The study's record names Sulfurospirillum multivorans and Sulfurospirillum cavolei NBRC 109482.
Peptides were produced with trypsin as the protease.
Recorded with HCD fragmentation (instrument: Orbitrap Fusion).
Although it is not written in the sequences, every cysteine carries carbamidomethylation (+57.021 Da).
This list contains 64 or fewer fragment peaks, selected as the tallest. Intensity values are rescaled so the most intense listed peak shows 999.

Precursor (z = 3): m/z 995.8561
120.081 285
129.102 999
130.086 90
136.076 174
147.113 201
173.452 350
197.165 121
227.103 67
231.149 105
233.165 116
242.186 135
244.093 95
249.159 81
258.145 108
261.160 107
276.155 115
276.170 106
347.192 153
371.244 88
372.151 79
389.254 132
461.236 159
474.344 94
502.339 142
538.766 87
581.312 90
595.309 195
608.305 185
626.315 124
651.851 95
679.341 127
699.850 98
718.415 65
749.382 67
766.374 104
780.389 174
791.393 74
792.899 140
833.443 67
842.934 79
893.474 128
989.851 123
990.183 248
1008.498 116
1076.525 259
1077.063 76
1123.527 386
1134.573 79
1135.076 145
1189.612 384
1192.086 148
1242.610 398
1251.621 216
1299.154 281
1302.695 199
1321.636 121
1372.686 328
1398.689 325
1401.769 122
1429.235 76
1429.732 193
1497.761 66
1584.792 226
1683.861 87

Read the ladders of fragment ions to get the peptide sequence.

Precursor at m/z 995.8561 and 3+, hence neutral mass 2984.546 Da.

Reading from the C-terminal end, the y series starts at water plus a proton (19.018):
y1 147.113: +128.095 = K
y2 276.155: +129.042 = E
y3 347.192: +71.037 = A
y4 461.236: +114.044 = N
y5 608.305: +147.069 = F
y6 679.341: +71.036 = A
y7 780.389: +101.048 = T
y8 893.474: +113.085 = L/I
y9 1008.498: +115.024 = D
y10 1123.527: +115.029 = D
y11 1251.621: +128.094 = K
y12 1398.689: +147.068 = F
y13 1497.761: +99.072 = V
y14 1584.792: +87.031 = S
y15 1683.861: +99.069 = V
From the last y ion up to MH+: 1301.69 = a gap (residues unknown)

b series from the N-terminal end, starting value H+ (1.007):
b2 242.186: +241.179 = a gap, perhaps K + L/I
b3 389.254: +147.068 = F
b4 502.339: +113.085 = L/I
b6 718.415: +216.076 = a gap, perhaps D + T, or E + S
b7 833.443: +115.028 = D
b9 1076.525: +243.082 = a gap, perhaps D + Q, or E + N, or G + W
b10 1189.612: +113.087 = L/I
b11 1302.695: +113.083 = L/I
b12 1401.769: +99.074 = V

Putting the steps together: {241.179}FL{216.076}D{243.082}LLVSVFKDDLTAFNAEK. This is not a full sequence. Read L as L or I.

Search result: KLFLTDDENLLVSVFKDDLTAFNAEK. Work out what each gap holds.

- KL: calculated 241.179, observed 241.179
- TD: calculated 216.075, observed 216.076
- EN: calculated 243.086, observed 243.082
Peptide mass: 2984.538 Da (calculated).

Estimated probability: 99%
Assigned peaks:
mz,ion
120.081,F immonium
129.102,y1-H2O
130.086,y1-NH3
147.113,y1
233.165,internal-LF-CO
242.186,b2
244.093,internal-EN
258.145,y2-H2O
261.160,internal-LF
276.155,y2
276.170,internal-FK
347.192,y3
371.244,b3-H2O
389.254,b3
461.236,y4
474.344,a4
502.339,b4
538.766,b9++
595.309,b10++
608.305,y5
626.315,y11++
651.851,b11++
679.341,y6
699.850,y12++
718.415,b6
749.382,y13++
780.389,y7
792.899,y14++
833.443,b7
893.474,y8
989.851,prec-H2O+++
990.183,prec-NH3+++
1008.498,y9
1076.525,b9
1077.063,y19++
1123.527,y10
1134.573,y20++
1135.076,y20++ isotope
1189.612,b10
1192.086,y21++
1242.610,y22++
1251.621,y11
1299.154,y23++
1302.695,b11
1372.686,y24++
1398.689,y12
1401.769,b12
1429.235,y25++
1429.732,y25++ isotope
1497.761,y13
1584.792,y14
1683.861,y15